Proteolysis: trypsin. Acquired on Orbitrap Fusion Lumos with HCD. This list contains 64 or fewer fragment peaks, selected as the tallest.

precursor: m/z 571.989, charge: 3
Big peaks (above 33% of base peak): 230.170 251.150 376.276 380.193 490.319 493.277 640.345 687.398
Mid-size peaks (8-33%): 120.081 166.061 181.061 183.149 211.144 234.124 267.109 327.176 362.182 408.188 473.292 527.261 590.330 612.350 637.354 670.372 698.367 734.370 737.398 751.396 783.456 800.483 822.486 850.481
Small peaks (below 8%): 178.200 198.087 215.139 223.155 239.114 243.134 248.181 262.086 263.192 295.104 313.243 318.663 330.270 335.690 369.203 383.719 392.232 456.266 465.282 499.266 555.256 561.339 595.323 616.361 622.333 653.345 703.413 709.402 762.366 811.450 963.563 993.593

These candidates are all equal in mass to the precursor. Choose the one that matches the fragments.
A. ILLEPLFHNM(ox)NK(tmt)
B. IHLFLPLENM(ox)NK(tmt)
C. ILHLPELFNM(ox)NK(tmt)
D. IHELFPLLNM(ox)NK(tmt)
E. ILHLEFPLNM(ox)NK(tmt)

Option: D; peptide: IHELFPLLNM(ox)NK(tmt).

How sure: 99%
Fragment annotation:
120.081: imm F
183.149: int. PL-CO
211.144: int. PL
215.139: int. EL-CO
223.155: a2
230.170: tag ion
239.114: int. HE-CO
243.134: int. EL
251.150: b2
262.086: int. NM(ox)
267.109: int. HE
362.182: b3-H2O
369.203: b6²⁺
376.276: y1
380.193: b3
465.282: a4
473.292: y2-NH3
490.319: y2
493.277: b4
527.261: int. HELF
612.350: a5
622.333: b5-H2O
637.354: y3
640.345: b5
687.398: y4-CH4SO
709.402: a6
734.370: y4-NH3
737.398: b6
751.396: y4
800.483: y5-CH4SO
822.486: a7
850.481: b7
963.563: b8